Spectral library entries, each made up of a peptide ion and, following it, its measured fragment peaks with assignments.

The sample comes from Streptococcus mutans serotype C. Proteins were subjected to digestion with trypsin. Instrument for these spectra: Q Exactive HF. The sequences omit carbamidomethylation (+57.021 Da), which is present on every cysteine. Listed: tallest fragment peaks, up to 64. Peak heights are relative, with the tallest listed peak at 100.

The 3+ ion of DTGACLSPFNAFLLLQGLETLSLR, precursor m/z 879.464
888.52 100 = y8
1016.57 49 = y9
1129.66 41 = y10
303.69 30
718.41 27 = y6
1134.48 25 = b11
589.36 25 = y5
375.23 23 = y3
999.54 21 = y9-NH3
1281.54 21 = b12
1242.72 20
1135.47 15
831.49 13 = y7
256.09 13 = b3-H2O
1243.74 13
303.65 12
217.28 8
488.32 8 = y4
618.25 7 = b6
567.75 7
517.24 6
430.21 5 = int(PFNA)
217.30 5
1395.60 5
1356.80 5
871.50 5
687.27 5 = b7-H2O
499.79 5 = y9-H2O 2+
542.28 4
359.17 4
Confidence in the match: 99%

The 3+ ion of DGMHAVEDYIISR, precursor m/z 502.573
375.23 100 = y3
136.08 67 = Y immonium
488.32 47 = y4
855.33 40 = b8
288.20 33
175.12 32 = y1
262.15 31 = y2
512.19 28 = b5
611.26 21 = b6
110.07 16 = H immonium
441.15 15 = b4
1018.39 15 = b9
245.12 14 = y2-NH3
740.30 13 = b7
651.39 9 = y5
216.70 9
357.22 8 = y3-H2O
120.08 8
303.67 8
299.06 8
129.10 6
251.10 6
766.41 6 = y6
583.27 6 = a6
484.20 6 = a5
990.40 6 = a9
158.09 5 = y1-NH3
119.05 5
209.10 5 = int(HA)
413.16 5 = a4
552.24 5
199.18 5 = int(II-CO)
249.16 5 = int(YI-CO)
201.12 4 = int(IS)
227.07 4 = int(ED-H2O)
292.14 3
358.21 2 = y3-NH3
147.11 2
837.32 2 = b8-H2O
326.13 2 = int(GMH)
838.30 2
167.06 2
130.09 2
397.17 2 = int(GMHA)
159.09 2
227.18 2 = int(II)
130.06 2
277.16 2 = int(YI)
116.07 2
245.08 2 = int(ED)
112.09 1 = R-NH3 immonium
104.05 1 = M immonium
340.20 1
130.05 1
Confidence in the match: 99%